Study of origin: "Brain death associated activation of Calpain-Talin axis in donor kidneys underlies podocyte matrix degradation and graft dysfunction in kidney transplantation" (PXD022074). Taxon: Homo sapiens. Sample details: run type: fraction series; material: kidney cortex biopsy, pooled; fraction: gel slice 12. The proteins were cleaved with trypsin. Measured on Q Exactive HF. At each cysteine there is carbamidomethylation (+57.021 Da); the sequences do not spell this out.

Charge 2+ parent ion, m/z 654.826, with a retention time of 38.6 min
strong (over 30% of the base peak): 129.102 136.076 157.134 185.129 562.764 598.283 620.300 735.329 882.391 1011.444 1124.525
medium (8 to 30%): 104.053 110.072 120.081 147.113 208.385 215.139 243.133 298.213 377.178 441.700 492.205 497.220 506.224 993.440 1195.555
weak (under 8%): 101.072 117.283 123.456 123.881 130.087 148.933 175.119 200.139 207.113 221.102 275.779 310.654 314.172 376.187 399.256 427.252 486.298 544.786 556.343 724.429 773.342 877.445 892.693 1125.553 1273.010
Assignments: 377.178: y3 | 492.205: y4 | 620.300: y5 | 310.654: y5++ | 735.329: y6 | 882.391: y7 | 441.700: y7++ | 1011.444: y8 | 506.224: y8++ | 1124.525: y9 | 562.764: y9++ | 1195.555: y10 | 598.283: y10++ | 185.129: b2 | 298.213: b3 | 427.252: b4 | 544.786: b9++ | 993.440: y8-H2O | 497.220: y8-H2O++ | 157.134: a2 | 215.139: LE-CO internal | 243.133: LE internal | 314.172: ALE internal | 120.081: imm. F
Putative IDs: {"IALEFDKDRSD": "99%"}
Calculated monoisotopic mass: 1307.6357 Da | Bonds covered: 9 of 10 | From protein: Serine beta-lactamase-like protein LACTB, mitochondrial (LACTB, P83111)